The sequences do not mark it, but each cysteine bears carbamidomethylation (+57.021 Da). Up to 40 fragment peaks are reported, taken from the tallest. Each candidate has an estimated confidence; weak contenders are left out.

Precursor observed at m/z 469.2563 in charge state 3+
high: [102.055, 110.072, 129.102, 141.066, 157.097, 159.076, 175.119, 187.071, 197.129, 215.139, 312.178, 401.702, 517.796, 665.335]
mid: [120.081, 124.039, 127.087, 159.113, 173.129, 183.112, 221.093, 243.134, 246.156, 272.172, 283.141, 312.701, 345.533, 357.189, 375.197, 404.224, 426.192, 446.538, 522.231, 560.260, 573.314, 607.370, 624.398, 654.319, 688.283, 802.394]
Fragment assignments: y1 +R = 175.119 | y2 +P = 272.172 | y5 +PVR = 624.398 | y5^2 = 312.701 | y9^2 = 517.796 | y9^3 = 345.533 | b2 +EL = 243.134 | y5-NH3 = 607.370 | y10-H2O^2 = 573.314 | a1 = 102.055 | a2 = 215.139 | int. PGQ = 283.141
Proposed peptide: ELEPGQQPVRPR 99%
Modified residues: none; Elemental formula: C60H100N20O19; Intensity explained: 30%; Cleavages seen: 5 of 11; Source protein: Tyrosine specific protein phosphatases domain-containing protein (PHATRDRAFT_45376, B7FXG9); Organism: Phaeodactylum tricornutum; Measured neutral mass: 1404.747 Da; Order taken from the database: E1-L2, P4-Q7, P8-R10

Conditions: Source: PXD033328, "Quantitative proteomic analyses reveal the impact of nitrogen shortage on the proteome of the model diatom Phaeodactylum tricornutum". Organism of origin: Phaeodactylum tricornutum. The sample: strain: Pt1 CCMP2561; material: cells; time: 7 days. Digestion: trypsin. Instrument = Q Exactive HF; fragmentation = HCD.